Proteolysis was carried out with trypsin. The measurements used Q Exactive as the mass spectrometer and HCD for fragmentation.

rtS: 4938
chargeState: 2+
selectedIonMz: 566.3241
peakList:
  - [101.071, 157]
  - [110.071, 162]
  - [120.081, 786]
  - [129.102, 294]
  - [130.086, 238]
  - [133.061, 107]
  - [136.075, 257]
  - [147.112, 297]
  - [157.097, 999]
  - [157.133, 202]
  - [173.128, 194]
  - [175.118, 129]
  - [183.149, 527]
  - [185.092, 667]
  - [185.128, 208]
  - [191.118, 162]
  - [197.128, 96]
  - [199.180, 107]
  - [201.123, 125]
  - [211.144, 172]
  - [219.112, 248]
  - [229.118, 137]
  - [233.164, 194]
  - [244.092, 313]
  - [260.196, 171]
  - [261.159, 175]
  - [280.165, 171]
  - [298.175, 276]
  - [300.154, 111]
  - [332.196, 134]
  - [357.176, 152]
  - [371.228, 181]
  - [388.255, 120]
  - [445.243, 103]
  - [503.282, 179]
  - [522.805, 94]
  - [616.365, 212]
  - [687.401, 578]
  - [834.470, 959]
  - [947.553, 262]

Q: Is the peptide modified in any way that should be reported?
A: None to report.

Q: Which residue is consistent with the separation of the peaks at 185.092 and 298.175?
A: The spacing comes out at 113.083. That corresponds to leucine or isoleucine (L/I), residue mass 113.084.

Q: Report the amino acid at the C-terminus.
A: Lysine [K].

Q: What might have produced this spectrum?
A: SPIFALDQLK 0.99

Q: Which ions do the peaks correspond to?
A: imm(Q) 101.071; imm(F) 120.081; y1-H2O 129.102; y1-NH3 130.086; y1 147.112; a2 157.097; internal AL-CO 157.133; internal PI-CO 183.149; b2 185.092; internal AL 185.128; internal FA-CO 191.118; internal LD-CO 201.123; internal PI 211.144; internal FA 219.112; internal LD 229.118; internal IF-CO 233.164; internal DQ 244.092; y2 260.196; internal IF 261.159; b3-H2O 280.165; b3 298.175; internal ALD 300.154; internal IFA 332.196; internal LDQ 357.176; y3-NH3 371.228; y3 388.255; b4 445.243; y4 503.282; y9^2 522.805; y5 616.365; y6 687.401; y7 834.470; y8 947.553

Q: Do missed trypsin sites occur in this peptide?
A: No missed sites.

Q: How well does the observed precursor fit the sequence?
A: With a calculated m/z of 566.3241, the error comes to +0.1 ppm.

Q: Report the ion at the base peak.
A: m/z 157.097 is a2: the first 2 residues (SP), charge 1+, minus CO.

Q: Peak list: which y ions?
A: y1, y2, y3, y4, y5, y6, y7, y8 and y9.